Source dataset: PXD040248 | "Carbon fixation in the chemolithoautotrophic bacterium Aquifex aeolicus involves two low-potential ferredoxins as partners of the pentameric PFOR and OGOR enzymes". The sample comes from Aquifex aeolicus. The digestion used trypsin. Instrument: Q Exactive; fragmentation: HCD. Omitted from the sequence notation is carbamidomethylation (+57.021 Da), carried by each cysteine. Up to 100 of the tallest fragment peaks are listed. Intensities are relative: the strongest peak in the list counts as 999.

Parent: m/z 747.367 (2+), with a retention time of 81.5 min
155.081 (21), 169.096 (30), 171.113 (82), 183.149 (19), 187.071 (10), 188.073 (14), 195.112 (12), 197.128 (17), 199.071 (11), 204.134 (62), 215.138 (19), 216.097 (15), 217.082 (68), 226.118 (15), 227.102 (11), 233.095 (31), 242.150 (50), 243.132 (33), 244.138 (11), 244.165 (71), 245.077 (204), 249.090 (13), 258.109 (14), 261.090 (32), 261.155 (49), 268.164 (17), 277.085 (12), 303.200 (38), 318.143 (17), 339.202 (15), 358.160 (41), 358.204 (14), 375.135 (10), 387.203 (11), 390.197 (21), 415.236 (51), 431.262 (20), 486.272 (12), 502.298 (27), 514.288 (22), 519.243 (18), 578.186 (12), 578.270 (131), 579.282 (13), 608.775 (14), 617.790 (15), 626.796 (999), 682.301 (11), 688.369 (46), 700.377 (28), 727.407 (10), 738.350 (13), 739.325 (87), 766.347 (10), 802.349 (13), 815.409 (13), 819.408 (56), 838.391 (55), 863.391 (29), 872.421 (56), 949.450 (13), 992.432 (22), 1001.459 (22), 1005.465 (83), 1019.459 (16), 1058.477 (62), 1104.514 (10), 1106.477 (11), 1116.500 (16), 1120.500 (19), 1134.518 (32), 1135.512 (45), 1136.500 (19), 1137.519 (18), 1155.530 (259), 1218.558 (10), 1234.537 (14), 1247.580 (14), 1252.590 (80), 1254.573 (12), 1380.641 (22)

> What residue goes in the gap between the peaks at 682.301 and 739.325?
The separation is 57.024, consistent with glycine (G) at residue mass 57.021.

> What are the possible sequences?
IGAPPGYVGYEEGGK [firm, 99%]

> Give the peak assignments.
ion	m/z
y2	204.134
y3	261.155
y4	390.197
y5	519.243
y6	682.301
y7	739.325
y8	838.391
y9	1001.459
y10	1058.477
y11	1155.530
y11++	578.270
y12	1252.590
y12++	626.796
y14	1380.641
b2	171.113
b3	242.150
b4	339.202
y11-H2O	1137.519
y12-H2O++	617.790
internal PG	155.081
internal AP	169.096
internal EG	187.071
internal PP	195.112
internal GAP	226.118
internal PGY	318.143

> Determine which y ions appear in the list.
y2, y3, y4, y5, y6, y7, y8, y9, y10, y11, y12 and y14.

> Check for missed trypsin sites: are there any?
No missed sites.

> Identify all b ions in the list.
b2, b3 and b4.